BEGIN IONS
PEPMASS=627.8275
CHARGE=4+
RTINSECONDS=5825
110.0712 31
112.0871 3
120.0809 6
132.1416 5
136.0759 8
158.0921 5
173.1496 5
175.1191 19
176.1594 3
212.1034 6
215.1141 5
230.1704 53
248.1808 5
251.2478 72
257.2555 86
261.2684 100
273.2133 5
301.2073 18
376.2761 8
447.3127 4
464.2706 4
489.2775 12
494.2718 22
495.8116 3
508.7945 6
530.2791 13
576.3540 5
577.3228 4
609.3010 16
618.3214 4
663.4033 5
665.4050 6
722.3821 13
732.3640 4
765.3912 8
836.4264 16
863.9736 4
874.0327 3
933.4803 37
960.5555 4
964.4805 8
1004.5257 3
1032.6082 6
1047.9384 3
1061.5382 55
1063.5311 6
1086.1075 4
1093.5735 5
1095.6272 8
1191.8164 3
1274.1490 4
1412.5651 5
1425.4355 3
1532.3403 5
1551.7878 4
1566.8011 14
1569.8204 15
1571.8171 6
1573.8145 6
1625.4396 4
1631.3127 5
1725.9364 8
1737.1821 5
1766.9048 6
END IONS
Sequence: (+229.16)-ANDEK(+229.16)HTYSAPNIDAFTR - 99%
Modifications: a TMT 6/10/11-plex tag on the N-terminus and a TMT 6/10/11-plex tag on K5
Chemical formula: C104[13C]8H172N28[15N]2O35
Cleavages seen: 11 of 17
Residues the ladder does not order: N2-D3, E4-K5, T7-S9, A15-T17
Peak identities: 110.0712: immonium H, 112.0871: immonium R-NH3, 120.0809: immonium F, 136.0759: immonium Y, 158.0921: y1-NH3, 175.1191: y1, 230.1704: cleaved tag, 273.2133: a1, 301.2073: b1, 494.2718: y4, 508.7945: b5²⁺, 530.2791: b3, 577.3228: b6²⁺, 609.3010: y5, 722.3821: y6, 836.4264: y7, 933.4803: y8, 1004.5257: y9

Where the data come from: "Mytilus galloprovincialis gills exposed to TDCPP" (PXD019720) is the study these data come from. Sampled organism(s): Mytilus galloprovincialis. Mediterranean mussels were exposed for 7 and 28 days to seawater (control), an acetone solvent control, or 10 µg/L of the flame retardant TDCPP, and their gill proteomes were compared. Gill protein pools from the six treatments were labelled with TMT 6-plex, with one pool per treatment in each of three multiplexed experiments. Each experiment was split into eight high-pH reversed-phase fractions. The sample: run type: fraction series; material: gills; mixed conditions: control, solvent control (acetone) and TDCPP 10 µg/L at 7 and 28 days; extract: high pH reversed-phase peptide fraction; fraction: fraction 6. Digestion enzyme: trypsin. MS used: LTQ Orbitrap Elite.